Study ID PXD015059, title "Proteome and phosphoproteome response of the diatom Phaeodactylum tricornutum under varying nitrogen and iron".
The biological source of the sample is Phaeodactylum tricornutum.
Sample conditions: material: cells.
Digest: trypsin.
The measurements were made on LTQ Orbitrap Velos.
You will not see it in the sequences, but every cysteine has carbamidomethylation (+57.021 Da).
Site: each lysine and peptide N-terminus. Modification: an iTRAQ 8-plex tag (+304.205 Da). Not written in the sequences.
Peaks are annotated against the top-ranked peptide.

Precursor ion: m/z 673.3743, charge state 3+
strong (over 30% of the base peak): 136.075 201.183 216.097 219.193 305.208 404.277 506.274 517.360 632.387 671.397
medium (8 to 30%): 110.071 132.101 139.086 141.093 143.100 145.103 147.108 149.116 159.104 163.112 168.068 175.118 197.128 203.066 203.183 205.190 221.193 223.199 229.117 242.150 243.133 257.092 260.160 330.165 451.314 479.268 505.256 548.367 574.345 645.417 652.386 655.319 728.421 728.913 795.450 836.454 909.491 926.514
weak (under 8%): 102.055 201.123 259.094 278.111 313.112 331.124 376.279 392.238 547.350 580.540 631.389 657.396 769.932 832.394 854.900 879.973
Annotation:
404.28: b1
632.39: b3
136.08: imm Y
671.40: b6++
305.21: cleaved tag
517.36: b2
728.42: b7++
242.15: y2-H2O
243.13: y2-NH3
836.45: b9++
909.49: b5
795.45: b4
330.17: y3-NH3
132.10: y1
260.16: y2
879.97: b10++
313.11: internal NTD-H2O
376.28: a1
331.12: internal NTD
769.93: b8-H2O++
Shortlist:
* VLDYNKNTDSQL (prob. 0.99)
Formula: C74[13C]14H144N22[15N]2O29 | Calculated monoisotopic mass: 2017.0941 Da | Protein: ATP-dependent Clp protease proteolytic subunit (clpP, B7G512) | Measured neutral mass: 2017.101 Da | Residues whose order the peaks leave open: T8-D9